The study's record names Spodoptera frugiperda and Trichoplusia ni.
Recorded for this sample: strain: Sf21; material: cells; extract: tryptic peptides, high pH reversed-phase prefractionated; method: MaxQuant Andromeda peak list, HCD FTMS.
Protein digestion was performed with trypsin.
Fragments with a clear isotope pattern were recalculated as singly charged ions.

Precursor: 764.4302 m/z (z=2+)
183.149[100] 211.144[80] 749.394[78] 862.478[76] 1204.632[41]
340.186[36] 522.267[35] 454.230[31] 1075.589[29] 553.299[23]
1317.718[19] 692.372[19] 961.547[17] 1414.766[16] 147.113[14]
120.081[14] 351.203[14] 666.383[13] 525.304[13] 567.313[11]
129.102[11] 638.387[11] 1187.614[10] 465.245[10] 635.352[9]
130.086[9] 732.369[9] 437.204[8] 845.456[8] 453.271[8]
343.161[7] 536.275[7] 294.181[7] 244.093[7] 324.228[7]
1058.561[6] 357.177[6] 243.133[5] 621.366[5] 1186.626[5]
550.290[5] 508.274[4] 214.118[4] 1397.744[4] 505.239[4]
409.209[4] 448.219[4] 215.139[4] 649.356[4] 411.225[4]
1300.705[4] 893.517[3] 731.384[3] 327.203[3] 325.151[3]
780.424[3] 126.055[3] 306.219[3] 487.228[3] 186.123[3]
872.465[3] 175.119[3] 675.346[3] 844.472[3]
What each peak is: y1 +K 147.113, y2 +F 294.181, y3 +G 351.203, y4 +N 465.245, y5 +G 522.267, y6 +I 635.352, y7 +G 692.372, y8 +G 749.394, y9 +L 862.478, y10 +V 961.547, y11 +N 1075.589, y12 +E 1204.632, y13 +I 1317.718, y14 +P 1414.766, b2 +IP 211.144, b3 +I 324.228, b4 +E 453.271, b5 +N 567.313, b6 +V 666.383, b9 +LGG 893.517, y1-H2O 129.102, y1-NH3 130.086, y4-NH3 448.219, y5-NH3 505.239, y7-NH3 675.346, y8-NH3 732.369, y9-NH3 845.456, y11-NH3 1058.561, y12-H2O 1186.626, y12-NH3 1187.614, y14-NH3 1397.744, b3-H2O 306.219, b5-NH3 550.290, b6-NH3 649.356, a2 183.149, a6 638.387, int. NV-CO 186.123, int. NV 214.118, int. IE-CO 215.139, int. IE 243.133, int. EN 244.093, int. ENV-H2O 325.151, int. NVL 327.203, int. PIE 340.186, int. ENV 343.161, int. IEN 357.177, int. PIEN 454.230, int. PIENV 553.299, immonium F 120.081
ID: IPIENVLGGIGNGFK [very high, 99%]
Chemical formula: C70H114N18O20; Calculated mass: 1526.8457 Da; Precursor error: +0.1 ppm; Cleavages seen: 14 of 14; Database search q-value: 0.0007; Order taken from the database: none